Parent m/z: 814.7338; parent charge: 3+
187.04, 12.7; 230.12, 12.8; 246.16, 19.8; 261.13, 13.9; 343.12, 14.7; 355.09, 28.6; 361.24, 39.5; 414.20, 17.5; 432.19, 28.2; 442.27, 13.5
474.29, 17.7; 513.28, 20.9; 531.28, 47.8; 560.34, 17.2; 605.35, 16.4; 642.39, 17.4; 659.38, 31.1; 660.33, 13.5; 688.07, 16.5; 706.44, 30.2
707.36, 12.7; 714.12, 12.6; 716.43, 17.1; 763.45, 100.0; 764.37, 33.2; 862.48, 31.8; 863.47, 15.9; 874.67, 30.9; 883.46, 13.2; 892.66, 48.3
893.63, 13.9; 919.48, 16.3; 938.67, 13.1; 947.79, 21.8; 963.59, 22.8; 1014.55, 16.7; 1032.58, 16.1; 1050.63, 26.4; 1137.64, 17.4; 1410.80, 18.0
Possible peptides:
  AASMAVQPYIGESSSTVGTMIDVK, probability 99%
Mods: none
Molecular formula: C104H172N26O37S2
Calculated mass: 2441.1818 Da
Bonds covered: 15 of 23
Organism: Ruminiclostridium cellulolyticum
Assigned peaks: b3 = 230.12 | y2 = 246.16 | b4-18 or y3-18 = 343.12 | y3 or b4 = 361.24 | b5-18 = 414.20 | b5 = 432.19 | y4 = 474.29 | b6-18 = 513.28 | b6 = 531.28 | y5 = 605.35 | b7-17 = 642.39 | b7 = 659.38 | b7 isotope = 660.33 | b14-18^2 = 688.07 | y6 = 706.44 | y6 isotope = 707.36 | y7 = 763.45 | y7 isotope = 764.37 | y8 = 862.48 | y8 isotope = 863.47 | y17-18^2 = 883.46 | y17^2 = 892.66 | b9 = 919.48 | y9 = 963.59 | b10-18 = 1014.55 | y10 = 1050.63 | y11 = 1137.64 | y14 = 1410.80

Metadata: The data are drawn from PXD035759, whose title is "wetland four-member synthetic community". A four-species synthetic wetland community (cellulolytic fermenter, sulfate reducer, hydrogenotrophic and acetoclastic methanogens) was grown on cellulose for 7 days, with or without daily sulfate addition, to study cross-feeding and the response to sulfate intrusion. Conditions of this sample: organism: Ruminiclostridium cellulolyticum + Desulfovibrio vulgaris + Methanospirillum hungatei + Methanosaeta concilii; strain: H10 + Hildenborough + JF-1 + GP6; material: cells (quad-culture cell pellet); medium: modified VM medium with 10 g/L cellulose. Proteins were subjected to digestion with trypsin. Mass spectrometer: LTQ Orbitrap Elite. Fragmentation method: HCD. Low-resolution MS/MS; allow 0.5 m/z on fragment masses.